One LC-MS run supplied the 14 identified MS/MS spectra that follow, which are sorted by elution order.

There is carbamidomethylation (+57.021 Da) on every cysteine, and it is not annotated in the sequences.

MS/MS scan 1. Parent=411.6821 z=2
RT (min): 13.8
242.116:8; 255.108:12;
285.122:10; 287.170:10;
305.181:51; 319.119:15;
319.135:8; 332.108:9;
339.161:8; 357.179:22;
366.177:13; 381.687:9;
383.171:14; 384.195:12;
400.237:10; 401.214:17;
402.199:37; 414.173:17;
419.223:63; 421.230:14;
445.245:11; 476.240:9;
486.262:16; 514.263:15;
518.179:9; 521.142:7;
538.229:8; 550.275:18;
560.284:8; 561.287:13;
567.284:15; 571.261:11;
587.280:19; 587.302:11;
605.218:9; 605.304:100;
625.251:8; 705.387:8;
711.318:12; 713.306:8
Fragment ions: y3 305.181 | y4 419.223 | y5 605.304 | y6^2+ 383.171 | b4 518.179 | y3-H2O 287.170 | y4-H2O 401.214 | y4-NH3 402.199
Assignment: GCWNGTK [98%]
Observed mass: 821.350 Da
Order taken from the database: G5-K7

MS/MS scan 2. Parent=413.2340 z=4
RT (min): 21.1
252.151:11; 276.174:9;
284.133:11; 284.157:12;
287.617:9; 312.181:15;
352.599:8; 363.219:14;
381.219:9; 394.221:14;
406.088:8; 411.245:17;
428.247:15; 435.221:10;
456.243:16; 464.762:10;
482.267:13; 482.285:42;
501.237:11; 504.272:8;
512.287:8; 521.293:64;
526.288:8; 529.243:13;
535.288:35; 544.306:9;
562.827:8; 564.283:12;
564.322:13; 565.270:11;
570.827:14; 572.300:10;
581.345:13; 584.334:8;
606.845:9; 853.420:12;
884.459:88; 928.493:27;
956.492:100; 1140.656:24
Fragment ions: y2 312.181 | y3 411.245 | y4 482.285 | y5 581.345 | b9 956.492 | b10^2+ 535.288 | y3-NH3 394.221 | y5-NH3 564.322 | b5-NH3 482.267 | b10-H2O^2+ 526.288 | a9 928.493
Assignment: RATVADRDAIVAVHR [90%]
Observed mass: 1648.907 Da
Order taken from the database: R1-A9, H14-R15

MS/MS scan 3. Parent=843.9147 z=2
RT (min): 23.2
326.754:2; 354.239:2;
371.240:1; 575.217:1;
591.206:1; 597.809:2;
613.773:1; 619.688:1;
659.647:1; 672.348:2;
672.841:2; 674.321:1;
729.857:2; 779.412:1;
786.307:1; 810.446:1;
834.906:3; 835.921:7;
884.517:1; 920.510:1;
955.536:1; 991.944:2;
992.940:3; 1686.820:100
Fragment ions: y3 371.240 | y8 884.517 | y9 955.536 | y12^2+ 672.348 | y13^2+ 729.857 | precursor-H2O^2+ 834.906 | precursor 1686.820
Assignment: EVDDCLAATGQRPVR [90%]
Observed mass: 1685.815 Da
Order taken from the database: E1-V2, D4-L6, A8-R12, P13-R15

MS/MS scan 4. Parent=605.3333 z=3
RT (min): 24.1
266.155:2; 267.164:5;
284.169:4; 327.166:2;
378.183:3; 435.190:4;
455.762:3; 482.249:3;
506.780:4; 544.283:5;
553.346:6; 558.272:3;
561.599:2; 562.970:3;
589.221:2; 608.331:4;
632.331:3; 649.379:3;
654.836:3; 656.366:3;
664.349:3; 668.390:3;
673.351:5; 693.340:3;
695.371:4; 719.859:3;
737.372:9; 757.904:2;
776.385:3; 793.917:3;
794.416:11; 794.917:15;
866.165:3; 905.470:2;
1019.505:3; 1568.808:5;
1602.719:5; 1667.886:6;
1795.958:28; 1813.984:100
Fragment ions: y2 284.169 | y5 553.346 | y8^2+ 455.762 | y11^2+ 608.331 | y13^2+ 737.372 | y14^2+ 793.917 | b6 656.366 | b9 1019.505 | b15 1667.886 | y12-NH3^2+ 664.349 | y14-H2O 1568.808 | precursor 1813.984
Assignment: KVIEEGFTDKNGVLHK [99%]
Observed mass: 1812.978 Da
Order taken from the database: K1-V2, F7-T8, K10-N11, G12-L14

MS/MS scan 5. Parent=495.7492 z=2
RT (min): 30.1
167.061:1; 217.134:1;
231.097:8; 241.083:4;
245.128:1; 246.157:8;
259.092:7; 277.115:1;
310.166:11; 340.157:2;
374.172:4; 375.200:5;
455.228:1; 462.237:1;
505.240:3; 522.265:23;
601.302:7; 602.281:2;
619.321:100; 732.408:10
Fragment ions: y2 246.157 | y3 375.200 | y4 522.265 | y5 619.321 | y5^2+ 310.166 | y6 732.408 | b2 259.092 | y4-NH3 505.240 | y5-H2O 601.302 | b2-H2O 241.083 | a2 231.097 | internal PF-CO 217.134 | internal PF 245.128 | internal PFE 374.172
Assignment: EEIPFEAR [99%]
Observed mass: 989.484 Da
Order taken from the database: A7-R8

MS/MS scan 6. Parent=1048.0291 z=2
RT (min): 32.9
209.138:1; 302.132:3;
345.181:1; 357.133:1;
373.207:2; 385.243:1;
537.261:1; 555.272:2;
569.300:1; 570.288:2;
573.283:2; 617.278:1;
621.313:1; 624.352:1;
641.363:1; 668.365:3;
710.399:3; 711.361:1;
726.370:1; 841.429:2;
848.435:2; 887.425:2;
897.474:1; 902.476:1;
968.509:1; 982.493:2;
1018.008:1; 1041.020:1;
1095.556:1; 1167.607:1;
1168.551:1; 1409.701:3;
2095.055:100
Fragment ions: y6 710.399 | y9 1095.556 | y12 1409.701 | y16^2+ 897.474 | b3 302.132 | b6 573.283 | b6-H2O 555.272 | b7-H2O 668.365 | b10-H2O 982.493 | precursor 2095.055
Assignment: VSDVATIGWAQQEPTHVTR [90%]
Observed mass: 2094.044 Da
Order taken from the database: V1-D3, V4-T6, G8-A10, Q11-E13, P14-R19

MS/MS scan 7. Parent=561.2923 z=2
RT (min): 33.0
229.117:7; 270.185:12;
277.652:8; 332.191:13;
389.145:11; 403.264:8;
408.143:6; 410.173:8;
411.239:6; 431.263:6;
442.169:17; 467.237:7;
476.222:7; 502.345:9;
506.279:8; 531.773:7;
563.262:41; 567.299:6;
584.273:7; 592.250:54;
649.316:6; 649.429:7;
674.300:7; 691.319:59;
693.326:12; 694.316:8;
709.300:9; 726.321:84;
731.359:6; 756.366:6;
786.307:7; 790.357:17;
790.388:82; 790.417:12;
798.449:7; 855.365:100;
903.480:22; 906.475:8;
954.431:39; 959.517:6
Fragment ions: y4 592.250 | y5 691.319 | y6 790.388 | y7 903.480 | b3 332.191 | b4 431.263 | y5-NH3 674.300
Assignment: AFLVVCEQR [99%]
Observed mass: 1120.570 Da
Order taken from the database: A1-F2, C6-R9

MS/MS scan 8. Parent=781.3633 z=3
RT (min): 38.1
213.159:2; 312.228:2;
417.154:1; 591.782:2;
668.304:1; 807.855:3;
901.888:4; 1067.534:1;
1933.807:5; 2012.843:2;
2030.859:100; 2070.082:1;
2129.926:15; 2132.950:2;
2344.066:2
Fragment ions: y9 1067.534 | y10^2+ 591.782 | y14^2+ 807.855 | y16^2+ 901.888 | y17 1933.807 | y18 2030.859 | y19 2129.926 | b2 213.159 | b3 312.228 | y18-H2O 2012.843
Assignment: VLVPMGMSETDDRPFSGDNFK [90%]
Observed mass: 2341.068 Da
Order taken from the database: V1-L2, G6-M7, S8-D11, R13-K21

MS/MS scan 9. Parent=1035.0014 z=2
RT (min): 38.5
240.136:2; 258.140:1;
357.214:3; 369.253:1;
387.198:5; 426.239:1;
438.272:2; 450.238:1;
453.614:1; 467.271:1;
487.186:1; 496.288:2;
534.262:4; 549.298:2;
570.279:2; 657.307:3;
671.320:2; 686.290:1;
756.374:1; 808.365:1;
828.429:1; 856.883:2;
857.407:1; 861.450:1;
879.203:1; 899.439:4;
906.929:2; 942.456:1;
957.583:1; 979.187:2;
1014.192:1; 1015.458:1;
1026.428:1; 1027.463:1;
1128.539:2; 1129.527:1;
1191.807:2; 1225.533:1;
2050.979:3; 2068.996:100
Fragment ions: y3 387.198 | y4 534.262 | y5 671.320 | y7 899.439 | y11^2+ 657.307 | y15^2+ 856.883 | b3 258.140 | b4 357.214 | b8 756.374 | b10 942.456 | y10-NH3 1225.533 | b3-H2O 240.136 | b5-H2O 438.272
Assignment: GLSVVQGDADLDLDHFPDR [90%]
Observed mass: 2067.988 Da
Order taken from the database: G1-S3, V5-D8, A9-D10, L11-D12, L13-D14, P17-R19

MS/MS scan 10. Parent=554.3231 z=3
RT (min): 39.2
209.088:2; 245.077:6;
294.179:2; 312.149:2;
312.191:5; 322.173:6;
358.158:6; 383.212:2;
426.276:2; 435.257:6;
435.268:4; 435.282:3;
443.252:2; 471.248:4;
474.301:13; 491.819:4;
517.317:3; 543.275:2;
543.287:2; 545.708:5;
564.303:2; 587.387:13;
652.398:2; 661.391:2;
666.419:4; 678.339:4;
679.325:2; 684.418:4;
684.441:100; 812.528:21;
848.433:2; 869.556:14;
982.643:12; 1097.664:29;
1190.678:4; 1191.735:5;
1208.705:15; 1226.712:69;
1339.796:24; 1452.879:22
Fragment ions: y4 474.301 | y5 587.387 | y6 684.441 | y7 812.528 | y8 869.556 | y8^2+ 435.282 | y9 982.643 | y9^2+ 491.819 | y10 1097.664 | y11 1226.712 | y12 1339.796 | y13 1452.879 | y14^3+ 517.317 | b2 209.088 | b3 322.173 | b4 435.257 | b5 564.303 | b6 679.325 | y6-H2O 666.419 | y8-H2O^2+ 426.276 | y11-H2O 1208.705 | y12-H2O^2+ 661.391 | a3 294.179 | internal ED 245.077 | internal PLT 312.191 | internal IED 358.158 | internal LIED 471.248
Assignment: [Gln->pyro-Glu]-QPLIEDLGKPLTVVR [99%]
Observed mass: 1659.947 Da
Order taken from the database: T12-R15

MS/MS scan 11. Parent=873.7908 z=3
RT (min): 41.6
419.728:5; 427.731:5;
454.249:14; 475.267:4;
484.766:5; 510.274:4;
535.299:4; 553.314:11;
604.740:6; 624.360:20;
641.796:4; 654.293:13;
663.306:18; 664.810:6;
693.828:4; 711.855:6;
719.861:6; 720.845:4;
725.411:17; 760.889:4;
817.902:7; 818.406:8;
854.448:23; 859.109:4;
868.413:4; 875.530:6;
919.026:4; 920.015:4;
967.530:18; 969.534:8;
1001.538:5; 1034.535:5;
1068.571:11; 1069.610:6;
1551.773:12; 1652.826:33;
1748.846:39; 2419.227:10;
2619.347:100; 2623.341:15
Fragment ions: y4 454.249 | y5 553.314 | y6 624.360 | y7 725.411 | y8 854.448 | y8^2+ 427.731 | y9 967.530 | y10 1068.571 | y17^2+ 919.026 | y23 2419.227 | b13^2+ 663.306 | b14^2+ 719.861 | b15 1551.773 | b16 1652.826 | y9-H2O^2+ 475.267 | b13-H2O^2+ 654.293 | b16-H2O^2+ 817.902 | b16-NH3^2+ 818.406 | precursor 2619.347
Assignment: VTGSDAHDRVDATIITLETAVHAAR [90%]
Observed mass: 2618.351 Da
Order taken from the database: V1-T2, G3-D8, R9-T13, H22-R25

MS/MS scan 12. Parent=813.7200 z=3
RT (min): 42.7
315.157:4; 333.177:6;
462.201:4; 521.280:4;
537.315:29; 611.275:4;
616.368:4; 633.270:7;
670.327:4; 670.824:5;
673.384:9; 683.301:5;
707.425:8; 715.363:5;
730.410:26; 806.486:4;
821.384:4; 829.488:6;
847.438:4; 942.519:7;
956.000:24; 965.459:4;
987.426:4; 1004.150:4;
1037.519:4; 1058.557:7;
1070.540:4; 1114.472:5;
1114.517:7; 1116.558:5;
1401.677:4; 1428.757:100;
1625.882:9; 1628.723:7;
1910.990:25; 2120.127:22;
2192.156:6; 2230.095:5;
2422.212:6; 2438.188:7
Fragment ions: y3 333.177 | y6 616.368 | y7 673.384 | y8 730.410 | y9 829.488 | y12 1058.557 | b5-H2O 462.201
Assignment: ASASYGSFNTFTFDGGVGGALVEGK [90%]
Observed mass: 2438.138 Da
Order taken from the database: A1-F13, D14-G16, A20-V22, E23-K25
Probably mixed in: M[Oxidation]LGQFDLVGIPPAPR, 2+, precursor 813.94. Ions: y5 537.315 | y7 707.425 | y8 806.486 | b7 821.384

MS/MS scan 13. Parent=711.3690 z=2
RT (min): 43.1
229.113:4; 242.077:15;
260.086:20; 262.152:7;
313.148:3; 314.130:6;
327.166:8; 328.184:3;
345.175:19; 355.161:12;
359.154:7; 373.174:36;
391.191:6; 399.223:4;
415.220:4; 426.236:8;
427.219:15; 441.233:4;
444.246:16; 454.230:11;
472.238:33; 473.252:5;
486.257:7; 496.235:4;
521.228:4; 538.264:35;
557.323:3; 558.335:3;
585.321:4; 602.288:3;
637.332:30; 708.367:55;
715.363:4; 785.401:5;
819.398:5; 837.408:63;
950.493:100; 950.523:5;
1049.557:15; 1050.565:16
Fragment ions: y2 262.152 | y3 391.191 | y4 538.264 | y5 637.332 | y6 708.367 | y7 837.408 | y8 950.493 | y9 1049.557 | b3 260.086 | b4 373.174 | b5 472.238 | b6 585.321 | b8 785.401 | y4-NH3 521.228 | y7-H2O 819.398 | b3-H2O 242.077 | b4-H2O 355.161 | b5-H2O 454.230 | a4 345.175 | a5 444.246 | internal DLV 328.184 | internal SDLV 415.220 | y9 13C 1050.565
Assignment: GSDLVIEAVFESR [99%]
Observed mass: 1420.723 Da
Order taken from the database: G1-D3, S12-R13

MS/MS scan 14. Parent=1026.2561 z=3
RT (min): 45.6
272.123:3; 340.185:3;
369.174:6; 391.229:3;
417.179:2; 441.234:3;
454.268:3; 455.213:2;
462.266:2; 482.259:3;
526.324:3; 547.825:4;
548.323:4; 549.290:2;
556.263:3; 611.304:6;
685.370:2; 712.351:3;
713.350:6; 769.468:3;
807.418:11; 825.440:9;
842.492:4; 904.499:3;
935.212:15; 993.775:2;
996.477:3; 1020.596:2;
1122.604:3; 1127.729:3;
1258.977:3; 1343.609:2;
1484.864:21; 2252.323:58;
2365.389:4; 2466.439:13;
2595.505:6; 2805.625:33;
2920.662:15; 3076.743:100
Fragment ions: y11^2+ 547.825 | y15 1484.864 | y17^2+ 842.492 | y23 2252.323 | y24 2365.389 | y25 2466.439 | y26 2595.505 | y28 2805.625 | y29 2920.662 | b3 272.123 | b4 369.174 | b5 482.259 | b6 611.304 | b7 712.351 | b8 825.440 | b11 1122.604 | b8-H2O 807.418 | a5 454.268 | precursor-NH3^3+ 1020.596 | precursor 3076.743 | internal PLE 340.185 | internal PLET 441.234 | internal DPLE 455.213 | y11^2+ 13C 548.323
Assignment: GVDPLETLPVTASLAKPPPVPAATPGQLLAR [90%]
Observed mass: 3075.746 Da
Order taken from the database: G1-V2, P9-T11, A12-L14, A15-K16, P17-V20, P21-R31

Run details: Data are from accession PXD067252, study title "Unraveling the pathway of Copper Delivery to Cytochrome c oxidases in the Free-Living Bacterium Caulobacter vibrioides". The sample comes from Caulobacter vibrioides NA1000. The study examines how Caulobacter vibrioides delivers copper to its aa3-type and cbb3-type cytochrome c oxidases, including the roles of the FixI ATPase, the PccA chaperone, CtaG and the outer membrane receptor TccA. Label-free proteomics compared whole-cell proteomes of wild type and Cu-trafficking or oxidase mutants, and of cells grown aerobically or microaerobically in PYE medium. Digest: trypsin. Instrument for these spectra: timsTOF Pro.